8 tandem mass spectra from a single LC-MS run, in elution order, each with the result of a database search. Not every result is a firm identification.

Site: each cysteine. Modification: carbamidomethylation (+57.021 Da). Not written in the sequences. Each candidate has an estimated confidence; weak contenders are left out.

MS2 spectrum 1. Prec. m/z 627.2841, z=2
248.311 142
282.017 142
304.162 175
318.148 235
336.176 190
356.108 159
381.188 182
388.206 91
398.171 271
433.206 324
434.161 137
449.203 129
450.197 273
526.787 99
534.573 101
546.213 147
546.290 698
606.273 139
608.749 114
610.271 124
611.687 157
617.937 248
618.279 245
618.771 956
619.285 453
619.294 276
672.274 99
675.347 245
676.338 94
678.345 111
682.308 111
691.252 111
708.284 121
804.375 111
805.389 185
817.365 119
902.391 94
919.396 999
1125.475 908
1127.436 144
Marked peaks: nothing assigned
Interpretation: no confident match

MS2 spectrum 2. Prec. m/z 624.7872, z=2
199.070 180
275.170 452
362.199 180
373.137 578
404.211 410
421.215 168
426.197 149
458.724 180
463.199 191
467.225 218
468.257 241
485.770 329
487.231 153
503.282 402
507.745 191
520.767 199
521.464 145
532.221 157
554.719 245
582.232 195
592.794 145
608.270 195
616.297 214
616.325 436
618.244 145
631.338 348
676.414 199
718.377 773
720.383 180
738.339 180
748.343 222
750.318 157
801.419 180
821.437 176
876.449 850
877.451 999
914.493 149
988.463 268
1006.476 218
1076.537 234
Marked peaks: 275.170 -> y3 +AGK; 404.211 -> y4 +E; 503.282 -> y5 +V; 631.338 -> y6 +Q; 718.377 -> y7 +S; 876.449 -> y9 +GT; 1076.537 -> y11 +AE; 373.137 -> b3 +[Carbamyl]-EAE; 618.244 -> b6 +GTS; 801.419 -> y8-H2O; 988.463 -> y10-NH3
Interpretation: [Carbamyl]-EAEGTSQVEAGK [0.90]

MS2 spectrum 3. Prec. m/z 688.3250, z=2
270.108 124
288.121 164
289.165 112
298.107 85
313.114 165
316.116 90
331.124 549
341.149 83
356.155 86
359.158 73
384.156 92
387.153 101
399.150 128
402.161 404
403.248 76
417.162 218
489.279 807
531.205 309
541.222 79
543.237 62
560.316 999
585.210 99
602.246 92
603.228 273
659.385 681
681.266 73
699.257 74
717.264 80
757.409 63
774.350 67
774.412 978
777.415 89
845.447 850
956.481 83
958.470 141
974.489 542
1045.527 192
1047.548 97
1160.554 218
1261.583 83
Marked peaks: 289.165 -> y2 +NR; 489.279 -> y4 +SL; 560.316 -> y5 +A; 659.385 -> y6 +V; 774.412 -> y7 +D; 845.447 -> y8 +A; 974.489 -> y9 +E; 1045.527 -> y10 +A; 1160.554 -> y11 +D; 331.124 -> b3 +[Carbamyl]-ATD; 402.161 -> b4 +A; 531.205 -> b5 +E; 602.246 -> b6 +A; 717.264 -> b7 +D; 956.481 -> y9-H2O; 313.114 -> b3-H2O; 384.156 -> b4-H2O; 699.257 -> b7-H2O; 270.108 -> int(TDA-H2O); 288.121 -> int(TDA); 316.116 -> int(DAE); 387.153 -> int(DAEA); 417.162 -> int(TDAE)
Interpretation: [Carbamyl]-ATDAEADVASLNR [0.90]

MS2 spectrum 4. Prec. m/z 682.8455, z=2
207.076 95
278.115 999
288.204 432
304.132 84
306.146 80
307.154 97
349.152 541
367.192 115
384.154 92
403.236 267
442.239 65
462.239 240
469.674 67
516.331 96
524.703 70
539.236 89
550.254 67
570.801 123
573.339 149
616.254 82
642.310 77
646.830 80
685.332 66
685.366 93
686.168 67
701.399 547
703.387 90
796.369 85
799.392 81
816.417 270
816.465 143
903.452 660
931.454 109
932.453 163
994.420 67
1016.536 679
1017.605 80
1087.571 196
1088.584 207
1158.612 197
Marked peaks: 288.204 -> y2 +IR; 403.236 -> y3 +D; 573.339 -> y5 +GL; 701.399 -> y6 +Q; 816.417 -> y7 +D; 903.452 -> y8 +S; 1016.536 -> y9 +L; 1087.571 -> y10 +A; 1158.612 -> y11 +A; 207.076 -> b1 +[Carbamyl]-Y; 278.115 -> b2 +A; 349.152 -> b3 +A; 462.239 -> b4 +L; 799.392 -> y7-NH3; 570.801 -> y11-H2O(2+); 1088.584 -> y10+i
Interpretation: [Carbamyl]-YAALSDQGLDIR [0.90]

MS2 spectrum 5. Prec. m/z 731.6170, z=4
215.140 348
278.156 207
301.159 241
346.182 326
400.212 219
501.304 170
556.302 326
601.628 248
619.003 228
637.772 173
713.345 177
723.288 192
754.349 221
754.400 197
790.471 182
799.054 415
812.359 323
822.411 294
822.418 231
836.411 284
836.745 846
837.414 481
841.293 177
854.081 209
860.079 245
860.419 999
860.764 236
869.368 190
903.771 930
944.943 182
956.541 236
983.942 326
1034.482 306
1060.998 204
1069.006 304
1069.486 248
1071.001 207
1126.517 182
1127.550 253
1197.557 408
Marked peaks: 278.156 -> y2 +MK; 822.411 -> y6; 754.349 -> y12(2+); 869.368 -> y14(2+) +N[Deamidated]D; 983.942 -> y16(2+) +TK; 1069.006 -> y18(2+) +AV; 1197.557 -> y21(2+) +GSL; 836.411 -> y22(3+) +L; 860.079 -> y23(3+) +A; 903.771 -> y24(3+) +M; 215.140 -> b2 +TL; 346.182 -> b3 +M
Interpretation: TLMALGSLAVTKN[Deamidated]DGHYRGDPNWFMK [0.35]

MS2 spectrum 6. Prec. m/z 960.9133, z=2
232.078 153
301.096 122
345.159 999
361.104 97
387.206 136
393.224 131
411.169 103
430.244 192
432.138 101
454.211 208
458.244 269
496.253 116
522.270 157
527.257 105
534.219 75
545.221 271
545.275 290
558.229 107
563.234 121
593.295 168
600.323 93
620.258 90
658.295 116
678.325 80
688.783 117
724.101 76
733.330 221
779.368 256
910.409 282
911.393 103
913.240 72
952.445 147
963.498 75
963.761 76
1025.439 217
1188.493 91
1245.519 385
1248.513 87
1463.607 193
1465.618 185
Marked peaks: 393.224 -> y3 +FAR; 522.270 -> y4 +E; 593.295 -> y5 +A; 779.368 -> y7 +GE; 910.409 -> y8 +M; 1025.439 -> y9 +N[Deamidated]; 1188.493 -> y10 +Y; 1245.519 -> y11 +G; 688.783 -> y12(2+) +M; 1463.607 -> y13 +S; 232.078 -> b2 +AC; 345.159 -> b3 +L; 458.244 -> b4 +I; 545.275 -> b5 +S; 733.330 -> b7 +MG; 527.257 -> b5-H2O; 658.295 -> b6-H2O; 387.206 -> int(CLI)
Interpretation: ACLISMGYN[Deamidated]MGEAEFAR [0.98]

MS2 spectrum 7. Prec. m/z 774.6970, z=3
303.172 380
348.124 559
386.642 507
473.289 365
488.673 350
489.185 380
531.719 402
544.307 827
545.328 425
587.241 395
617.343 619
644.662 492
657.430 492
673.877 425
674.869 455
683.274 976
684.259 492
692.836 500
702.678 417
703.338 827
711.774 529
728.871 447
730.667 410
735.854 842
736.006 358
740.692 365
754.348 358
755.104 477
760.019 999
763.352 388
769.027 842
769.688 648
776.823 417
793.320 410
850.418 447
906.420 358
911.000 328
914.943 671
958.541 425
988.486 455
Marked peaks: 303.172 -> y2 +QR; 473.289 -> y4 +AV; 617.343 -> y11(2+); 673.877 -> y12(2+) +L; 850.418 -> y15(2+) +TVD[Cation:Ca]; 702.678 -> y18(3+) +MFQ; 348.124 -> b3 +TDM; 769.027 -> p-NH3(3+)
Interpretation: TDMFQTVDLFEGKDLAAVQR, carrying a calcium ion in place of two protons (+37.947 Da) at an undetermined site [0.40]

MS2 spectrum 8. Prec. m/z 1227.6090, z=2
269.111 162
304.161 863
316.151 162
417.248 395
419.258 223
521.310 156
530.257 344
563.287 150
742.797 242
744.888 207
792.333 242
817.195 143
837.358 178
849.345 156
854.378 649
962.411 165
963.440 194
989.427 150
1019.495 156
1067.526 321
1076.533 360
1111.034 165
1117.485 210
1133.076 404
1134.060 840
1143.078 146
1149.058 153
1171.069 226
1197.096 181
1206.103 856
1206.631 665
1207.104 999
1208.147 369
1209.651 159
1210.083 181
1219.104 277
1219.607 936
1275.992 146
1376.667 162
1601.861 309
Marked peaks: nothing assigned
Interpretation: not identified

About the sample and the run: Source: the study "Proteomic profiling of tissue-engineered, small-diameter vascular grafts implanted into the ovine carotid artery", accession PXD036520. The biological source of the sample is Ovis aries. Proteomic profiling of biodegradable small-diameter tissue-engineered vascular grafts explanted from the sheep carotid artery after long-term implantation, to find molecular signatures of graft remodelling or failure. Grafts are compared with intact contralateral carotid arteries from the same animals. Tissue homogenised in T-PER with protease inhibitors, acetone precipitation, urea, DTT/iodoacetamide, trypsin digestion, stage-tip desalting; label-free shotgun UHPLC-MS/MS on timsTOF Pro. The peptides come from proteins digested with trypsin. MS instrument: timsTOF Pro.